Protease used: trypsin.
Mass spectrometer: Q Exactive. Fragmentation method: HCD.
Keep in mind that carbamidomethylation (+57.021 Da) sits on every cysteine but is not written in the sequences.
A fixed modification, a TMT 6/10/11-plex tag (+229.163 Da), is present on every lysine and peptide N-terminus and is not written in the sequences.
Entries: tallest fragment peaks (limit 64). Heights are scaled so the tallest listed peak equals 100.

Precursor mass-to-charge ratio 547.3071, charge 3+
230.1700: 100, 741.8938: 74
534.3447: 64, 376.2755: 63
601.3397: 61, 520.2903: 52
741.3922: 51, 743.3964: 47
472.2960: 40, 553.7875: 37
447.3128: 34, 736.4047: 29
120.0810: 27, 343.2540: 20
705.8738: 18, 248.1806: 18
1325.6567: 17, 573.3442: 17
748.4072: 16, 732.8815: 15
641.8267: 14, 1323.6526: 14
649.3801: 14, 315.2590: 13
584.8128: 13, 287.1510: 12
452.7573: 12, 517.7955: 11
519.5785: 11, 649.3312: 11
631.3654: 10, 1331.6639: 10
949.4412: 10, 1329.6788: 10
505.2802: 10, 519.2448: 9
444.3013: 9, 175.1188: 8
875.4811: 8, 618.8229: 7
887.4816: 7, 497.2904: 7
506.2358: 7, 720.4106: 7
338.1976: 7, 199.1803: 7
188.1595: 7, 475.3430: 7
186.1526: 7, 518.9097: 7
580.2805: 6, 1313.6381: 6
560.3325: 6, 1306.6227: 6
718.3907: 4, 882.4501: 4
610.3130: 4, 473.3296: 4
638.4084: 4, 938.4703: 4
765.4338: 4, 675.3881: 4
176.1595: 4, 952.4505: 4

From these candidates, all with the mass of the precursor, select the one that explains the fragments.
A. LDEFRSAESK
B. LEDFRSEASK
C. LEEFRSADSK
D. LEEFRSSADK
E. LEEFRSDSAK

E
b and y ions matched to peaks: 3 for A, 7 for B, 11 for C, 11 for D and 13 for E.

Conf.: very high
Identified fragments: [(376.2755, "y(1)"), (447.3128, "y(2)"), (534.3447, "y(3)"), (736.4047, "y(5)"), (520.2903, "y(7)^2+"), (584.8128, "y(8)^2+"), (649.3312, "y(9)^2+"), (343.2540, "b(1)"), (472.2960, "b(2)"), (601.3397, "b(3)"), (748.4072, "b(4)"), (452.7573, "b(5)^2+"), (553.7875, "b(7)^2+"), (631.3654, "y(4)-18"), (718.3907, "y(5)-18"), (875.4811, "y(6)-17"), (887.4816, "b(5)-17"), (315.2590, "a(1)"), (444.3013, "a(2)"), (573.3442, "a(3)"), (720.4106, "a(4)"), (506.2358, "int FRSD"), (120.0810, "F immonium"), (230.1700, "tag ion")]